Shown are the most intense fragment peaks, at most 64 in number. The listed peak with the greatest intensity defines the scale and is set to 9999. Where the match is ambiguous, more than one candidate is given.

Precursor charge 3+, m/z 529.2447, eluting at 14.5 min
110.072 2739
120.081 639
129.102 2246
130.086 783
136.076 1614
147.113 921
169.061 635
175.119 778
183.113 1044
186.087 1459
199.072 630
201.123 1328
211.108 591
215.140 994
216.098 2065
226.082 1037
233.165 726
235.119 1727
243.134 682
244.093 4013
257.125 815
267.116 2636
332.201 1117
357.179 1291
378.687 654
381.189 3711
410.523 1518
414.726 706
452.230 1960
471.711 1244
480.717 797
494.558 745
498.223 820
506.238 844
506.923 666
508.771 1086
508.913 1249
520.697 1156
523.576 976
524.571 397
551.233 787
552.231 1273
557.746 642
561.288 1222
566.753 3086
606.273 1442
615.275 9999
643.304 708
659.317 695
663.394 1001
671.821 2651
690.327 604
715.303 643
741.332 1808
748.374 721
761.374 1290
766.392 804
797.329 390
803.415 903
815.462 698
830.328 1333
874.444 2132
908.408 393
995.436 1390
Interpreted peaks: y10^2 (615.275); b2 (244.093); y9^2 (566.753); imm. H (110.072); y11^2 (671.821); y1-H2O (129.102); a2 (216.098); y10^3 (410.523); y10-H2O^2 (606.273); y8 (995.436); b3 (357.179); b2-H2O (226.082); y1 (147.113); y8^2 (498.223); y1-NH3 (130.086); y6 (748.374); y9-H2O^2 (557.746); y7 (908.408)
Candidates:
  NEIPHSC(cam)GEVC(cam)RK (confident, 99%)
Molecular formula: C63H104N22O22S2
Theoretical neutral mass: 1584.7137 Da
Matched intensity: 43%
Backbone bonds with an ion: 7 of 12
From protein: Transcriptional repressor NF-X1 (NFX1, Q12986)
Residues: 434-446
Protein's organism: Homo sapiens
Observed mass: 1584.712 Da
Residues the ladder does not order: N1-E2, G8-R12

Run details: Sample organism: Homo sapiens. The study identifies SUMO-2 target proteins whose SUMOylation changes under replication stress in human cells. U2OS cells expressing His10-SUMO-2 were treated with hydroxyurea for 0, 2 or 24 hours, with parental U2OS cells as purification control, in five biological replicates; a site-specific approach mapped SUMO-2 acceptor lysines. Sample details: strain: U2OS; treatment: untreated; time: 0 h; extract: His10-SUMO-2 conjugate purification (denaturing). Protease for the digest: trypsin. Dissociation method: HCD.